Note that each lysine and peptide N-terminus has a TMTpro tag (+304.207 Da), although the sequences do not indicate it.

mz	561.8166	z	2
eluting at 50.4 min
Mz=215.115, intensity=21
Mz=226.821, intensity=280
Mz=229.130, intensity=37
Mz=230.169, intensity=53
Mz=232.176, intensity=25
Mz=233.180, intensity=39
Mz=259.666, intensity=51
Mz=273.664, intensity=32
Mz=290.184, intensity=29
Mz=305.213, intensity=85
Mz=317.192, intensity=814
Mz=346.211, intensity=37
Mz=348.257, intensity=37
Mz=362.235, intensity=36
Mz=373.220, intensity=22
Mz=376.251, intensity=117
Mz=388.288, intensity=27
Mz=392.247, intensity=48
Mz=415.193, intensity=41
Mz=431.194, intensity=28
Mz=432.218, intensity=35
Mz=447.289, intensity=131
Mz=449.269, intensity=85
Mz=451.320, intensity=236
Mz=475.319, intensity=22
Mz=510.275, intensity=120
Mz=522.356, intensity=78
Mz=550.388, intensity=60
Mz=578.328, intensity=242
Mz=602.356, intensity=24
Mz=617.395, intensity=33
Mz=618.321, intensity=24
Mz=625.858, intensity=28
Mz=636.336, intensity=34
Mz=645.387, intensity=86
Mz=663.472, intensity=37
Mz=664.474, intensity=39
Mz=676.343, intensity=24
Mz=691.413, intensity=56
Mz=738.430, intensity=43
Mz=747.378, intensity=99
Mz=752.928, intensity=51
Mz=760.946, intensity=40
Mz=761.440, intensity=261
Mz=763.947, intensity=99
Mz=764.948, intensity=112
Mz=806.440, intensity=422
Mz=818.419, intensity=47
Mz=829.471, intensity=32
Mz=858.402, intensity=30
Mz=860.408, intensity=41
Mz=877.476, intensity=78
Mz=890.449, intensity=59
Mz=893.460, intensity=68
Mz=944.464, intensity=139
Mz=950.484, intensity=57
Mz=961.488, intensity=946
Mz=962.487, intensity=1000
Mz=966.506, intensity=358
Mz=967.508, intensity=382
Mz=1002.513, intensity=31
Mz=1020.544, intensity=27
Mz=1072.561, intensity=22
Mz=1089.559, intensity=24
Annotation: y3 = 317.192, y4 = 432.218, y6 = 676.343, y7 = 747.378, b1 = 376.251, b2 = 447.289, b3 = 578.328, b4 = 691.413, b5 = 806.440, b6 = 877.476, y2-NH3 = 229.130, y4-NH3 = 415.193, a1 = 348.257, int(AMLD) = 431.194, cleaved tag = 305.213
Putative peptide: AAMLDAAR
Est. probability: 0.99
Alternative assignments: n/a
Chemical formula: C41[13C]7H84N12[15N]2O14S | Calculated monoisotopic mass: 1121.6188 Da | Precursor error: -0.1 ppm | Explained intensity: 29% | Bond coverage: 6 of 7 | Source protein: Probable macrolide-specific efflux protein (Bd0708, Q6MPY0) | Species: Bdellovibrio bacteriovorus | Measured neutral mass: 1121.619 Da | Residues whose order the peaks leave open: A7-R8

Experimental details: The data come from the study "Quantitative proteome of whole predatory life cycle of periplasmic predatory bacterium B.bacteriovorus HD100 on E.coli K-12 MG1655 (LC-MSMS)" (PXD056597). The sample was taken from Bdellovibrio bacteriovorus HD100. Protein digestion was performed with trypsin. The spectra were recorded on Orbitrap Fusion Lumos.